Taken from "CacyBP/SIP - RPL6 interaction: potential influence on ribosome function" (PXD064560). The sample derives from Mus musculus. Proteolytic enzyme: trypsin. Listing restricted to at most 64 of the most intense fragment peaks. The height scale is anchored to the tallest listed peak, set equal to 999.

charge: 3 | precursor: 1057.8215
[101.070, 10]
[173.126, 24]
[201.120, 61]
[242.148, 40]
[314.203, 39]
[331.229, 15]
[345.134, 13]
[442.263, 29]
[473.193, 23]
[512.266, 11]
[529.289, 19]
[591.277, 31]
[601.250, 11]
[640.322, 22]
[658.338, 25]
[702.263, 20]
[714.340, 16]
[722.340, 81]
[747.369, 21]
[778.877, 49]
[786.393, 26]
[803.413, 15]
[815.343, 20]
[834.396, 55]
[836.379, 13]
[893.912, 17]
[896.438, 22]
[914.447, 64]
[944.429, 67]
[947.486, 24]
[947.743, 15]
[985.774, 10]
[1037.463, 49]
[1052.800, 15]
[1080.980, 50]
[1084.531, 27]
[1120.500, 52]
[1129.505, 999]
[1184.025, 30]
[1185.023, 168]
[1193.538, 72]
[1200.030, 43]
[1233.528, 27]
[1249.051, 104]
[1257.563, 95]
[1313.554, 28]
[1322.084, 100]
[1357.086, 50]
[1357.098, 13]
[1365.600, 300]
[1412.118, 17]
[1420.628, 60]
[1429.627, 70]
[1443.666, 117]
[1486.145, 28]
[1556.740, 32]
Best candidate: SLLQSEQQPSWTDDLPLC[Methylthio]HLSGVGSASNR
Est. probability: 99%
Mods: methylthio (MMTS) blocking on C18 | Elemental formula: C133H211N39O47S2 | Calculated mass: 3170.4761 Da | Mass error: -10.5 ppm | Intensity explained: 92% | Backbone bonds with an ion: 20 of 28 | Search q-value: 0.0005 | Protein match: TGF-beta-activated kinase 1 and MAP3K7-binding protein 1 (Tab1, Q8CF89) | Protein positions: 7-35 | Precursor neutral mass: 3170.443 Da
Fragment annotation:
591.28,y6
747.37,y8
834.40,y9
947.49,y10
1084.53,y11
1233.53,y12
1443.67,y14
722.34,y14²⁺
1556.74,y15
778.88,y15²⁺
836.38,y16²⁺
893.91,y17²⁺
944.43,y18²⁺
1037.46,y19²⁺
1080.98,y20²⁺
1129.51,y21²⁺
1193.54,y22²⁺
1257.56,y23²⁺
1322.08,y24²⁺
1365.60,y25²⁺
1429.63,y26²⁺
201.12,b2
314.20,b3
442.26,b4
529.29,b5
658.34,b6
786.39,b7
914.45,b8
1120.50,y21-H2O²⁺
1185.02,y22-NH3²⁺
1249.05,y23-NH3²⁺
1313.55,y24-NH3²⁺
1357.10,y25-NH3²⁺
1420.63,y26-H2O²⁺
512.27,b5-NH3
640.32,b6-H2O
896.44,b8-H2O
173.13,a2
242.15,internal LQ
345.13,internal QSE
473.19,internal QSEQ
702.26,internal PSWTDD
101.07,imm. Q